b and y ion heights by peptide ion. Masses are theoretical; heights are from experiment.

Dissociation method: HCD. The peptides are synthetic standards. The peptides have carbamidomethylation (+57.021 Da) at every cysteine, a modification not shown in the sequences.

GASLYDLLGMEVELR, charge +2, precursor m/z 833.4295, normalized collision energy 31
129.066 15 = b2+
175.119 105 = y1+
216.098 131 = b3+
288.203 132 = y2+
329.182 50 = b4+
516.314 50 = y4+
645.357 60 = y5+
720.356 31 = b7+
776.397 49 = y6+
833.419 1000 = y7+
946.503 334 = y8+
1059.587 161 = y9+
1174.614 302 = y10+
1337.677 446 = y11+

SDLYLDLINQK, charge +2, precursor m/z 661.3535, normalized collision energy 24
147.113 62 = y1+
203.066 146 = b2+
275.171 48 = y2+
316.150 642 = b3+
389.214 451 = y3+
422.250 11 = y7++
479.214 279 = b4+
502.298 174 = y4+
503.782 53 = y8++
560.324 126 = y9++
592.298 135 = b5+
615.382 193 = y5+
707.325 77 = b6+
730.409 814 = y6+
820.409 125 = b7+
843.493 1000 = y7+
933.493 77 = b8+
1006.557 641 = y8+
1047.536 15 = b9+
1119.641 111 = y9+
1175.594 11 = b10+

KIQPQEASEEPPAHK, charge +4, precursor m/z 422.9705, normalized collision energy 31
147.113 187 = y1+
242.186 75 = b2+
275.161 152 = y5++
284.172 125 = y2+
355.209 60 = y3+
370.245 355 = b3+
404.203 30 = y7++
447.719 49 = y8++
452.262 326 = y4+
467.298 60 = b4+
483.232 23 = y13+++
483.238 23 = y9++
514.923 21 = b14+++
549.314 1000 = y5+
595.356 64 = b5+
678.357 100 = y6+
724.399 63 = b6+
807.400 50 = y7+
894.432 49 = y8+

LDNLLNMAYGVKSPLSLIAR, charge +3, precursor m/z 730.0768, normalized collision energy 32
175.119 132 = y1+
229.118 384 = b2+
246.156 17 = y2+
343.161 729 = b3+
359.240 17 = y3+
385.250 58 = y7++
456.245 235 = b4+
492.814 61 = y9++
559.356 87 = y5+
569.329 54 = b5+
570.859 60 = y11++
652.390 197 = y12++
683.372 19 = b6+
687.909 181 = y13++
753.429 291 = y14++
769.493 304 = y7+
810.451 726 = y15++
856.525 434 = y8+
866.993 1000 = y16++
923.535 193 = y17++
972.037 52 = b18++
980.556 285 = y18++
984.620 287 = y9+
1038.070 216 = y19++
1083.688 30 = y10+
1140.710 278 = y11+
1303.773 151 = y12+
1374.810 74 = y13+

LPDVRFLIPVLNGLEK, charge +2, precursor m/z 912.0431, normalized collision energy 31
147.113 191 = y1+
211.144 162 = b2+
276.155 81 = y2+
389.239 50 = y3+
446.261 214 = y4+
526.319 53 = b9++
560.304 156 = y5+
575.853 52 = b10++
673.388 88 = y6+
717.927 57 = b13++
749.461 1000 = y13++
806.975 64 = y14++
841.493 200 = b7+
855.501 55 = y15++
869.509 417 = y8+
954.577 706 = b8+
1150.698 246 = b10+
1434.847 74 = b13+

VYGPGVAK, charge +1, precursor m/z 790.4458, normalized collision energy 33
147.113 40 = y1+
218.150 290 = y2+
263.139 49 = b2+
317.218 96 = y3+
320.160 89 = b3+
374.240 51 = y4+
471.293 656 = y5+
474.235 329 = b5+
528.314 1000 = y6+
573.303 176 = b6+
644.340 71 = b7+
691.377 282 = y7+

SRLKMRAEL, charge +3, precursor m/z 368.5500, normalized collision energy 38
132.102 491 = y1+
244.140 1000 = b2+
357.224 210 = b3+
386.734 387 = b6++
422.253 142 = b7++
485.319 249 = b4+
488.283 142 = y4+
616.360 135 = b5+
619.323 367 = y5+